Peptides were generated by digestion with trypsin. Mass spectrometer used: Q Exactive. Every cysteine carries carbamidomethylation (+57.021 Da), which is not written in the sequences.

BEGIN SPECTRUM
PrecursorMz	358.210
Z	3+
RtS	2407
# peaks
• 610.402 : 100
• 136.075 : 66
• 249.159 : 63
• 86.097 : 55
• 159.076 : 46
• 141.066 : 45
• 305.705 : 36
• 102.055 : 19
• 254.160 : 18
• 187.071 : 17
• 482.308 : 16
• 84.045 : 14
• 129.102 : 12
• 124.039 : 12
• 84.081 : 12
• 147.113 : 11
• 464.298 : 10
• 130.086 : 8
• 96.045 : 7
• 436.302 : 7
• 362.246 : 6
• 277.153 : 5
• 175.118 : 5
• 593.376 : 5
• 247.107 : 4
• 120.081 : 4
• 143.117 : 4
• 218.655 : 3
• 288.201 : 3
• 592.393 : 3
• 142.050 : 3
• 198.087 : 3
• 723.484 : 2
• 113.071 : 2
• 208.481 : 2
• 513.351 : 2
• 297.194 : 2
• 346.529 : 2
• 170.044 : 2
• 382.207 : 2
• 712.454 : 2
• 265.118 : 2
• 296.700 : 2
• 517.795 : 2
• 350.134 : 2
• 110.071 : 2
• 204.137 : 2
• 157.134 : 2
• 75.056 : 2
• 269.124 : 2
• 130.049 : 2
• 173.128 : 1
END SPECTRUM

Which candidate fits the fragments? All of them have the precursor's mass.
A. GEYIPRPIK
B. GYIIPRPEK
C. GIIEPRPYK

Option A. b and y ions with a match: 8 for A, 1 for B and 1 for C.

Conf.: 99%
Peaks accounted for: immonium E-18 at 84.045, immonium K-17 at 84.081, immonium L/I at 86.097, immonium E at 102.055, y1-18 at 129.102, y1-17 at 130.086, immonium Y at 136.075, y1 at 147.113, a2 at 159.076, b2 at 187.071, YI-28 internal at 249.159, PR internal at 254.160, YI internal at 277.153, y5-17^2 at 297.194, y5^2 at 305.705, b3 at 350.134, y6^2 at 362.246, IPRP internal at 464.298, y4 at 513.351, y5-17 at 593.376, y5 at 610.402, y6 at 723.484